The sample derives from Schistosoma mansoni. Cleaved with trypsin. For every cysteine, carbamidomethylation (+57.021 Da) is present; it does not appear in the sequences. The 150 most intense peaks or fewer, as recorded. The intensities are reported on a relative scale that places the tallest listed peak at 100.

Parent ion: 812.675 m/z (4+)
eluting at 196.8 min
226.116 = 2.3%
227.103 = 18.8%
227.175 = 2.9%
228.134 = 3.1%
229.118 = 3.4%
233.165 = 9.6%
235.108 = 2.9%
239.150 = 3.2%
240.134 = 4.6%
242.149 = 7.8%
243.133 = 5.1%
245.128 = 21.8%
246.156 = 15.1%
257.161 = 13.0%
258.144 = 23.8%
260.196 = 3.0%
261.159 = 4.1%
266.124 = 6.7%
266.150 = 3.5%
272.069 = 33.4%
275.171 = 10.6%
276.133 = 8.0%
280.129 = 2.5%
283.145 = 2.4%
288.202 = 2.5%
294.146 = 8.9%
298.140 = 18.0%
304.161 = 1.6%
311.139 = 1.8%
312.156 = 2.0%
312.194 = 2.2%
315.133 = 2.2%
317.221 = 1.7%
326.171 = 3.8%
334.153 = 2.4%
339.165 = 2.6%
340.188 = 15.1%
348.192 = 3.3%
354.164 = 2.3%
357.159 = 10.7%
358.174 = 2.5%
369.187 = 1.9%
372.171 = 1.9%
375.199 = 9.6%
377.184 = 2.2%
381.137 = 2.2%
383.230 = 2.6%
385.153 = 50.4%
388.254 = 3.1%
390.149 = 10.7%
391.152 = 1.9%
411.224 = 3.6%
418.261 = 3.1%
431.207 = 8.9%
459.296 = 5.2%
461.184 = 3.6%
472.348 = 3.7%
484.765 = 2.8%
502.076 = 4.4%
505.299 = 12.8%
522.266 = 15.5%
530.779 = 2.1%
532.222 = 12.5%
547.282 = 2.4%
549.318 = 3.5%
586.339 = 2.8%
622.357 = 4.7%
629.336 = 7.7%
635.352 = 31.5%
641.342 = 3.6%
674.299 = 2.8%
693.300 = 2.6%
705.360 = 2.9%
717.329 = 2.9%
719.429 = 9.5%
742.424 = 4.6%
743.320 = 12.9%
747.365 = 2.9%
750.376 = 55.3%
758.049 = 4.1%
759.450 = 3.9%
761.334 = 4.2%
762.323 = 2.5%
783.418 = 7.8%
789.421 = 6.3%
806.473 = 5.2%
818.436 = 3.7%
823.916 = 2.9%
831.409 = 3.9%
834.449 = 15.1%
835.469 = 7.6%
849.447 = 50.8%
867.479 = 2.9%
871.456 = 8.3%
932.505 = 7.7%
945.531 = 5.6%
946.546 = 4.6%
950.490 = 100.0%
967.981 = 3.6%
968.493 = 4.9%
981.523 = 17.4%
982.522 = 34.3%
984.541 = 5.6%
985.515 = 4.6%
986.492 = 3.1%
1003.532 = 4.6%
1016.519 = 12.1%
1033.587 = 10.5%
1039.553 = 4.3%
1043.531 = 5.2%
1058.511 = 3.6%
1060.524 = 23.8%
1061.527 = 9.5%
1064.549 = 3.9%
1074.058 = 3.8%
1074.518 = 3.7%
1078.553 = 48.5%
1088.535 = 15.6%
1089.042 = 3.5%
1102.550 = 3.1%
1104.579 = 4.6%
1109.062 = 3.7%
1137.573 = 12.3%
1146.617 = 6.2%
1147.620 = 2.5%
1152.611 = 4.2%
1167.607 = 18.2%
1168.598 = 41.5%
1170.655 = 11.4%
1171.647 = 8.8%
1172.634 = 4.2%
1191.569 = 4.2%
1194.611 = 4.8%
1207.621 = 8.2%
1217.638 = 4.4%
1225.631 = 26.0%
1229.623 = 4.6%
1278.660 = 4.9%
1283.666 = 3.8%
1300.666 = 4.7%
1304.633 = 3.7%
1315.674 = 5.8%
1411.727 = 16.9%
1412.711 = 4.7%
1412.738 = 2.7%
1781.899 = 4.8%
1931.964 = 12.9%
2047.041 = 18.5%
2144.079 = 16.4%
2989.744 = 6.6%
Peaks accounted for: y2-H2O 257.161, y2-NH3 258.144, y2 275.171, b3-H2O 280.129, b3 298.140, a4 383.230, y3 388.254, b4 411.224, y4 459.296, y5 622.357, y7 806.473, y9 1033.587, b9 1039.553, y10 1170.655, b11 1283.666
Peptide call: APELLFRPDLMGQEYFGIHQVLAYAIQK
Posterior probability: 90%
Mods: none
Elemental formula: C152H231N37O40S
Monoisotopic mass: 3246.6900 Da
Bonds covered: 11 of 27
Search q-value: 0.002
Protein's organism: Schistosoma mansoni
Order taken from the database: A1-E3, L5-D9, L10-M11, G12-I18, Q20-V21, L22-A23, Q27-K28
Probable second peptide in the scan: VLPFWFDTISASIK, 2+, precursor 812.44. Ions: y2 260.196, y5 505.299, y7 719.429, y8 834.449, y9 981.523, y10 1167.607, y12 1411.727